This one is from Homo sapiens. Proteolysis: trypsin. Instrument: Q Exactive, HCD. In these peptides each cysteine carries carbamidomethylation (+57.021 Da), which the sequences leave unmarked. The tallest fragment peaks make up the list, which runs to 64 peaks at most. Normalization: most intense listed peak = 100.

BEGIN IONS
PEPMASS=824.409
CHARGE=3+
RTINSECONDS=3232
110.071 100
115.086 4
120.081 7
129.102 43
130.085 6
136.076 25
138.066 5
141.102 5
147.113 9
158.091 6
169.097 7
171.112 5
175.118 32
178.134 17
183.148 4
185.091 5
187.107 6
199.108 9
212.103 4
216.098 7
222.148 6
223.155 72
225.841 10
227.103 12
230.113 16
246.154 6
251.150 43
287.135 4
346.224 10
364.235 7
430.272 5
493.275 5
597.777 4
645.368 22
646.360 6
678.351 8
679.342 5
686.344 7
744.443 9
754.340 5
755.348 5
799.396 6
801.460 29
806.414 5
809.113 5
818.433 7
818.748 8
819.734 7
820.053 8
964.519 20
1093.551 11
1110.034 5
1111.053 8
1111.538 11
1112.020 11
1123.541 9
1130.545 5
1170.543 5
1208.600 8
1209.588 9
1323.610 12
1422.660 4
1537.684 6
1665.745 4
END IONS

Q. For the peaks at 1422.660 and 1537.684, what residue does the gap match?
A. Gap 115.024: aspartate (D), residue mass 115.027.

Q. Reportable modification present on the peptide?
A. No, none to report.

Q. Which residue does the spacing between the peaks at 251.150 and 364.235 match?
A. The gap is 113.085, which matches leucine or isoleucine (L/I), residue mass 113.084.

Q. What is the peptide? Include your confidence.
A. HIIENAKQDVDDEYGVSQALAR
Estimated probability: 0.99
Next best: nothing close

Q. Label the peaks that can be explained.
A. immonium H 110.071 | immonium Y 136.076 | y1-NH3 158.091 | internal VS-H2O 169.097 | y1 175.118 | internal VS 187.107 | internal SQ 216.098 | a2 223.155 | y2 246.154 | b2 251.150 | internal SQA 287.135 | b3-H2O 346.224 | b3 364.235 | y4 430.272 | b4 493.275 | y6 645.368 | b6 678.351 | y7 744.443 | y8 801.460 | parent-NH3^3+ 818.748 | y9 964.519 | y10 1093.551 | y20^2+ 1111.053 | y11 1208.600 | y12 1323.610 | y13 1422.660 | y14 1537.684 | y15 1665.745

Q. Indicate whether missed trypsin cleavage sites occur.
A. The count is 1, after K7.